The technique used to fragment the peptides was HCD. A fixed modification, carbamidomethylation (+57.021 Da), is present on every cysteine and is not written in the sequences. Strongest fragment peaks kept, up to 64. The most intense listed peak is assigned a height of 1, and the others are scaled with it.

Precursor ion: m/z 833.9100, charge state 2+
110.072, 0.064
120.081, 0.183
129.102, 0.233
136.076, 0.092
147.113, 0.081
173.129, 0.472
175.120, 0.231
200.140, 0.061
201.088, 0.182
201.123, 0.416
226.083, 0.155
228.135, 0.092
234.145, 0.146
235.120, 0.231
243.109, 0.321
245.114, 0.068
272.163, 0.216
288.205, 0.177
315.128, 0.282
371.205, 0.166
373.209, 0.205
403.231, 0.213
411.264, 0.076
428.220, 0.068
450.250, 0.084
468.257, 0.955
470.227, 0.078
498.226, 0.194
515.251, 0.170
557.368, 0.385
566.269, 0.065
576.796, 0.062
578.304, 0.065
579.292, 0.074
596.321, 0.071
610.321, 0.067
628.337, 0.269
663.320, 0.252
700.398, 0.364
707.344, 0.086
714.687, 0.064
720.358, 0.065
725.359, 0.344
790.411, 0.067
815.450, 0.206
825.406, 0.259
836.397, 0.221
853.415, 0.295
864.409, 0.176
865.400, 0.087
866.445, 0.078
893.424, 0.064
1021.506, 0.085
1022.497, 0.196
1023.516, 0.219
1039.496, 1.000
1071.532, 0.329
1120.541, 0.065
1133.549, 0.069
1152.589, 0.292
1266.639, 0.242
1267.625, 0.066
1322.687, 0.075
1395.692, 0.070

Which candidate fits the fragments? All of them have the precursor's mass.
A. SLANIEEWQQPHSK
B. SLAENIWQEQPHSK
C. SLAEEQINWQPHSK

B

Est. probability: 0.90
Peak labels: immonium H at 110.07, y1-18 at 129.10, y1 at 147.11, a2 at 173.13, int(NI-28) at 200.14, int(AE) at 201.09, b2 at 201.12, int(NI) at 228.14, y2 at 234.15, int(PH) at 235.12, b3 at 272.16, y3 at 371.21, y4-18 at 450.25, y4 at 468.26, b5-17 at 498.23, b5 at 515.25, y9^2 at 576.80, y5-18 at 578.30, y5-17 at 579.29, y5 at 596.32, b6-18 at 610.32, b6 at 628.34, y6-18 at 707.34, y6 at 725.36, y13^2 at 790.41, prec-17^2 at 825.41, y7-17 at 836.40, y7 at 853.42, y8 at 1039.50, y9 at 1152.59, y10 at 1266.64, y11 at 1395.69